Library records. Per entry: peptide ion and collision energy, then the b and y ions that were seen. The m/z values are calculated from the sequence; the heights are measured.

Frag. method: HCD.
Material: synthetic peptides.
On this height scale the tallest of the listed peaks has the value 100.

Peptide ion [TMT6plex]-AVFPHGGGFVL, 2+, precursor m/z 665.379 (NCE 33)
{231.170, 5} y(2);
{301.207, 4} b(1);
{391.232, 27} b(5) 2+;
{400.276, 9} b(2);
{419.742, 22} b(6) 2+;
{448.253, 24} b(7) 2+;
{476.764, 100} b(8) 2+;
{547.344, 24} b(3);
{549.303, 1} y(6);
{550.298, 90} b(9) 2+;
{599.832, 32} b(10) 2+;
{644.397, 3} b(4);
{686.362, 1} y(7);
{781.456, 7} b(5);
{783.415, 2} y(8)

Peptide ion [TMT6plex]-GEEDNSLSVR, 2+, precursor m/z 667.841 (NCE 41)
{175.119, 88} y(1);
{274.187, 11} y(2);
{287.192, 12} b(1);
{361.219, 12} y(3);
{416.234, 25} b(2);
{474.303, 8} y(4);
{545.277, 21} b(3);
{561.336, 9} y(5);
{660.304, 77} b(4);
{675.378, 100} y(6);
{774.347, 42} b(5);
{790.405, 16} y(7);
{861.379, 57} b(6);
{919.448, 15} y(8);
{974.463, 13} b(7);
{1048.491, 3} y(9);
{1061.495, 15} b(8)

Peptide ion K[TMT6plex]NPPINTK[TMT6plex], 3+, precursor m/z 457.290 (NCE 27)
{285.184, 9} b(3) 2+;
{333.710, 12} b(4) 2+;
{376.276, 13} y(1);
{401.255, 7} y(5) 2+;
{447.274, 3} b(6) 2+;
{449.782, 100} y(6) 2+;
{472.308, 95} b(2);
{477.323, 12} y(2);
{591.366, 33} y(3);
{704.450, 14} y(4);
{779.498, 2} b(5);
{801.503, 12} y(5)

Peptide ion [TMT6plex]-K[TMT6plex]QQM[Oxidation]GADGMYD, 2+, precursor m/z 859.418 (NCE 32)
{297.108, 24} y(2);
{428.149, 3} y(3);
{524.305, 8} b(5) 2+;
{559.823, 14} b(6) 2+;
{587.428, 16} b(1);
{617.337, 100} b(7) 2+;
{645.847, 56} b(8) 2+;
{711.368, 70} b(9) 2+;
{715.487, 10} b(2);
{792.899, 30} b(10) 2+;
{843.545, 10} b(3);
{990.581, 3} b(4);
{1118.639, 2} b(6);
{1233.666, 2} b(7)

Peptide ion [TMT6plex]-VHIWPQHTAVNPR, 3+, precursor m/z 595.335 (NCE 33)
{175.119, 14} y(1);
{233.652, 4} b(2) 2+;
{272.172, 11} y(2);
{290.194, 4} b(3) 2+;
{329.239, 42} b(1);
{383.234, 23} b(4) 2+;
{386.215, 9} y(3);
{397.717, 29} y(7) 2+;
{431.760, 39} b(5) 2+;
{466.298, 79} b(2);
{485.283, 8} y(4);
{495.790, 9} b(6) 2+;
{510.273, 45} y(9) 2+;
{556.320, 34} y(5);
{564.319, 5} b(7) 2+;
{579.382, 100} b(3);
{603.312, 11} y(10) 2+;
{657.368, 67} y(6);
{728.384, 4} y(12) 2+;
{756.917, 5} b(11) 2+;
{765.461, 61} b(4);
{794.427, 50} y(7);
{922.485, 12} y(8);
{990.572, 13} b(6);
{1019.538, 42} y(9);
{1205.617, 5} y(10)

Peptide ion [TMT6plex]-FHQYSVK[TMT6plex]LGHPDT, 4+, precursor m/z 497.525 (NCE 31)
{120.066, 4} y(1);
{235.092, 7} y(2);
{257.652, 25} b(2) 2+;
{321.682, 84} b(3) 2+;
{332.145, 100} y(3);
{377.239, 27} b(1);
{403.213, 18} b(4) 2+;
{446.729, 11} b(5) 2+;
{450.264, 34} b(7) 3+;
{487.959, 18} b(8) 3+;
{498.787, 23} y(7) 2+;
{506.966, 43} b(9) 3+;
{514.298, 96} b(2);
{526.226, 9} y(5);
{548.322, 12} y(8) 2+;
{552.652, 64} b(10) 3+;
{591.838, 52} y(9) 2+;
{642.356, 9} b(3);
{673.369, 50} y(10) 2+;
{674.893, 16} b(7) 2+;
{731.435, 11} b(8) 2+;
{737.399, 11} y(11) 2+;
{759.945, 82} b(9) 2+

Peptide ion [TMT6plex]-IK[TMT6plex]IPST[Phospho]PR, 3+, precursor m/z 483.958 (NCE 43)
{175.119, 50} y(1);
{272.172, 100} y(2);
{343.254, 12} b(1);
{350.760, 49} b(2) 2+;
{407.302, 42} b(3) 2+;
{455.828, 2} b(4) 2+;
{499.344, 8} b(5) 2+;
{700.512, 4} b(2);
{813.596, 1} b(3)

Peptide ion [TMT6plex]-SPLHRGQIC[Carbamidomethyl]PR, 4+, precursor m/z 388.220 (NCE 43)
{175.119, 37} y(1);
{272.172, 26} y(2);
{317.202, 100} b(1);
{332.703, 2} b(4) 2+;
{410.753, 2} b(5) 2+;
{414.255, 3} b(2);
{432.202, 9} y(3);
{439.264, 4} b(6) 2+;
{443.737, 5} y(7) 2+;
{503.293, 8} b(7) 2+;
{512.267, 12} y(8) 2+;
{527.339, 13} b(3);
{545.286, 2} y(4);
{568.809, 2} y(9) 2+;
{664.398, 2} b(4);
{730.366, 10} y(6)

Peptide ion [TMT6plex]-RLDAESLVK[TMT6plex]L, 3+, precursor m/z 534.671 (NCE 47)
{132.102, 3} y(1);
{193.639, 17} b(1) 2+;
{250.181, 3} b(2) 2+;
{307.695, 100} b(3) 2+;
{343.213, 6} b(4) 2+;
{386.271, 23} b(1);
{407.735, 30} b(5) 2+;
{451.251, 33} b(6) 2+;
{489.360, 53} y(2);
{499.355, 3} b(2);
{507.793, 9} b(7) 2+;
{588.428, 27} y(3);
{614.382, 19} b(3);
{685.419, 4} b(4);
{701.512, 5} y(4);
{788.544, 5} y(5);
{814.462, 9} b(5);
{901.494, 13} b(6);
{988.624, 2} y(7);
{1014.578, 6} b(7);
{1113.646, 3} b(8)

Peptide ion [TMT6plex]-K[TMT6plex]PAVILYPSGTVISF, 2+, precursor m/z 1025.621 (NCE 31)
{166.086, 1} y(1);
{253.118, 7} y(2);
{366.202, 2} y(3);
{587.428, 24} b(1);
{622.413, 100} b(7) 2+;
{670.939, 2} b(8) 2+;
{714.455, 8} b(9) 2+;
{742.966, 8} b(10) 2+;
{755.518, 3} b(3);
{793.490, 38} b(11) 2+;
{807.425, 14} y(8);
{843.024, 16} b(12) 2+;
{854.586, 10} b(4);
{899.566, 10} b(13) 2+;
{943.082, 4} b(14) 2+;
{967.670, 14} b(5);
{970.488, 3} y(9);
{1080.755, 25} b(6);
{1243.818, 43} b(7);
{1427.903, 1} b(9);
{1585.972, 1} b(11)